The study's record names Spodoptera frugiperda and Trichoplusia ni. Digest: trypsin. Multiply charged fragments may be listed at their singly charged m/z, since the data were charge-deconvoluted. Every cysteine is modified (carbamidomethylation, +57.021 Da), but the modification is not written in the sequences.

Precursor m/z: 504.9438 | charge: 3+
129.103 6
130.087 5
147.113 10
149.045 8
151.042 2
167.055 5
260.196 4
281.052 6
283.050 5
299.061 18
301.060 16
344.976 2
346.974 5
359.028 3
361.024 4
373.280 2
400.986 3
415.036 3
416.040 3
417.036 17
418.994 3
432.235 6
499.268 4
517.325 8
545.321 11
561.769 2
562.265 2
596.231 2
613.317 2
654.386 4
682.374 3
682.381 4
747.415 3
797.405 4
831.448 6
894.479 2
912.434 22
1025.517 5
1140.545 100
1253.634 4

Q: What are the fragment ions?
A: 147.113 y1; 260.196 y2; 373.280 y3; 831.448 y7; 432.235 b3; 545.321 b4; 682.381 b5; 797.405 b6; 912.434 b7; 1025.517 b8; 1140.545 b9; 1253.634 b10; 129.103 y1-H2O; 130.087 y1-NH3; 561.769 b9-H2O(2+); 562.265 b9-NH3(2+); 517.325 a4; 654.386 a5; 499.268 precursor-NH3(3+)

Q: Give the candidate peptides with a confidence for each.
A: RFQIHDDIDILK
Probability correct: 0.99